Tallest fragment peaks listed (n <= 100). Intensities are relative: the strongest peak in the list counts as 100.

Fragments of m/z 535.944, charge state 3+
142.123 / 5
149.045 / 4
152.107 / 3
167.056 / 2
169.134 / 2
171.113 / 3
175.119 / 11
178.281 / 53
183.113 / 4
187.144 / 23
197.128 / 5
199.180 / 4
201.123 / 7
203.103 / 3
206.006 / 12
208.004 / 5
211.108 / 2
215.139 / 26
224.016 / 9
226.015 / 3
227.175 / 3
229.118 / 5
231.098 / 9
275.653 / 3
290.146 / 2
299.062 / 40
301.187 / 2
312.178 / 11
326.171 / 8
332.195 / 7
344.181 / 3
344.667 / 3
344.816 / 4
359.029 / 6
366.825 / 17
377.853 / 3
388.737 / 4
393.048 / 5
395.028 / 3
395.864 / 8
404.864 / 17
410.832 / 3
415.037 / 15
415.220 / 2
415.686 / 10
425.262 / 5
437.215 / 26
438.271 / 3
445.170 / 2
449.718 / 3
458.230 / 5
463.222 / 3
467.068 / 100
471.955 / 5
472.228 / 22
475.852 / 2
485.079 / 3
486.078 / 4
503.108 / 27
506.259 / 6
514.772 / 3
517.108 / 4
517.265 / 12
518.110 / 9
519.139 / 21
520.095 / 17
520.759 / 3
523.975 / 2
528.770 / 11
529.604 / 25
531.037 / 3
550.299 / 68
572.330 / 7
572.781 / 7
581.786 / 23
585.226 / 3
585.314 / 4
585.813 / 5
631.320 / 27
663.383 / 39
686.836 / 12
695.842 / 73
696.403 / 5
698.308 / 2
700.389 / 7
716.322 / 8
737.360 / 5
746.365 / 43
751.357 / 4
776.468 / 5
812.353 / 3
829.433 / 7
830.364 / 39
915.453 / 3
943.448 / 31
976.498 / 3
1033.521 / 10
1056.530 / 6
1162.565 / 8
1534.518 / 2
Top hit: ESRDDLNIILFDR
Probability: 99%
Modified residues: none | Chemical formula: C69H112N20O24 | Calculated mass: 1604.8158 Da | Cleavages seen: 7 of 12 | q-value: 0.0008
Fragment ions: 550.299: y4, 830.364: b7, 663.383: y5, 943.448: b8, 437.215: y3, 472.228: b8++, 175.119: y1, 528.770: b9++, 415.686: b7++, 716.322: b6, 332.195: y5++, 1056.530: b9, 776.468: y6, 585.813: b10++ isotope, 585.314: b10++, 388.737: y6++, 275.653: y4++, 585.226: b5-H2O, 463.222: b8-H2O++, 915.453: a8, 812.353: b7-H2O, 290.146: y2, 698.308: b6-H2O

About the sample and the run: Source organism: Bacillus subtilis subsp. subtilis str. 168. Sample conditions: strain: 168; material: cells, soluble proteome; treatment: in-cell crosslinking with DSSO; extract: crosslinked peptides enriched by cation exchange and size exclusion chromatography. The proteins were cleaved with trypsin. Which instrument? Orbitrap Fusion Lumos.